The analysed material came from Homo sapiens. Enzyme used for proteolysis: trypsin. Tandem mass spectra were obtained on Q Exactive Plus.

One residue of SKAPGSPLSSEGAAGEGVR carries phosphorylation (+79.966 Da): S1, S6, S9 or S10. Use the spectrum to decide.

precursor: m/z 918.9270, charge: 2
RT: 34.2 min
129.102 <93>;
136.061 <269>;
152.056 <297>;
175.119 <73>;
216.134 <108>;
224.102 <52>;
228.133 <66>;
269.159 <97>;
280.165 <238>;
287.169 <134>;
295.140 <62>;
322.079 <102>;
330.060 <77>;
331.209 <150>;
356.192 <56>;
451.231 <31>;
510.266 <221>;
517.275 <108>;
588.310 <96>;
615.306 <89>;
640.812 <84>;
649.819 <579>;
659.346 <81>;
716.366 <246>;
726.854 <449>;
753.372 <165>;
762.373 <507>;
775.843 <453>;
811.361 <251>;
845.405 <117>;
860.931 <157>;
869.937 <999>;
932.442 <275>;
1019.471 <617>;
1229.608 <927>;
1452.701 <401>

The observation of y13^2+ at 615.306, y11 at 1019.471 and y13 at 1229.608 is consistent with S6 and inconsistent with S9. Evidence: y10 at 932.442, y11 at 1019.471 and y13 at 1229.608. Fits S6. Does not fit S10. A fit to b3 at 287.169, y16^2+ at 775.843 and y17^2+ at 811.361 is obtained with S6 and not with S1. The site turns out to be S6: SKAPGS[Phospho]PLSSEGAAGEGVR.

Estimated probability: 0.99
Peaks accounted for:
869.937: parent-H3PO4^2+
1229.608: y13
1019.471: y11
649.819: y14-H3PO4^2+
762.373: y17-H3PO4^2+
775.843: y16^2+
726.854: y16-H3PO4^2+
1452.701: y16-H3PO4
932.442: y10
811.361: y17^2+
716.366: y8
510.266: b6-H3PO4
331.209: y3
287.169: b3
845.405: y9
216.134: b2
517.275: y5
322.079: internal PGS[Phospho]
269.159: b3-H2O
588.310: y6
615.306: y13^2+
659.346: y7
175.119: y1